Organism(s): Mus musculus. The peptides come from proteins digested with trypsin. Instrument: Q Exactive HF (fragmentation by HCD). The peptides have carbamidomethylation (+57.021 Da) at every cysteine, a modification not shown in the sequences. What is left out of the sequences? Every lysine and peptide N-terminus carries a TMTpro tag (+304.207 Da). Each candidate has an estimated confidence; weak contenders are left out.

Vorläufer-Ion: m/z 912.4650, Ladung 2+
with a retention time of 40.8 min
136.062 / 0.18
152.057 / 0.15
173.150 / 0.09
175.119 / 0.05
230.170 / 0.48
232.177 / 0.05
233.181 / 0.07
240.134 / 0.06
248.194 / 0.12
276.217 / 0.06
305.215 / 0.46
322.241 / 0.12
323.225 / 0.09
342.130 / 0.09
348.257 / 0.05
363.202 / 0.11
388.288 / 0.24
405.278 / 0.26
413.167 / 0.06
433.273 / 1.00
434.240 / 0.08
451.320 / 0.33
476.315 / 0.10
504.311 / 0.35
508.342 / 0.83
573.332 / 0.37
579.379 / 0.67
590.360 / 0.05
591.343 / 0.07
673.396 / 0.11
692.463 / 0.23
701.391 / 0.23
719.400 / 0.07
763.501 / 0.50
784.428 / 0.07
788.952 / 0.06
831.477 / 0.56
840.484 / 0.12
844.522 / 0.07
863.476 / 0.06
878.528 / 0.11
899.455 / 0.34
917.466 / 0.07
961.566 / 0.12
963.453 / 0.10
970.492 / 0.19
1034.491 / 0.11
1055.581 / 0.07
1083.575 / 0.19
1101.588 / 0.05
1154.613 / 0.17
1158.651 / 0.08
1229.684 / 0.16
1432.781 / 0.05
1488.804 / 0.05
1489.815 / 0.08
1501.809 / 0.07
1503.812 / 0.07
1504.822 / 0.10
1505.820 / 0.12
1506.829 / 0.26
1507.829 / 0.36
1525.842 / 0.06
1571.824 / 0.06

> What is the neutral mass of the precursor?
The calculation (m/z − 1.00728) × 2 returns 1822.915 Da.

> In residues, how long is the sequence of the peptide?
11 residues long.

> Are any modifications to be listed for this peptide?
Yes. To be listed: phosphorylation on S3 and oxidation on M5.

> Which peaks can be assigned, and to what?
451.32 [y1 +K], 508.34 [y2 +G], 579.38 [y3 +A], 692.46 [y4 +L], 763.50 [y5 +A], 878.53 [y6 +D], 433.27 [b1 +Q], 504.31 [b2 +A], 961.57 [y7-CH4SO], 573.33 [b3-H3PO4], 701.39 [b4-H3PO4], 963.45 [b6-H3PO4], 1034.49 [b7-H3PO4], 405.28 [a1], 476.32 [a2], 863.48 [p-H3PO4++], 305.22 [whole tag]

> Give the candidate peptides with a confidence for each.
QAS(ph)QM(ox)DALAGK
How sure: 99%

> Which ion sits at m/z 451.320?
The ion y1 accounts for m/z 451.320: the last residue (K), charge 1+.

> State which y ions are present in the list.
y1, y2, y3, y4, y5 and y6.

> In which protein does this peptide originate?
Atypical chemokine receptor 1 (Ackr1, Q9QUI6), residues 323 to 333.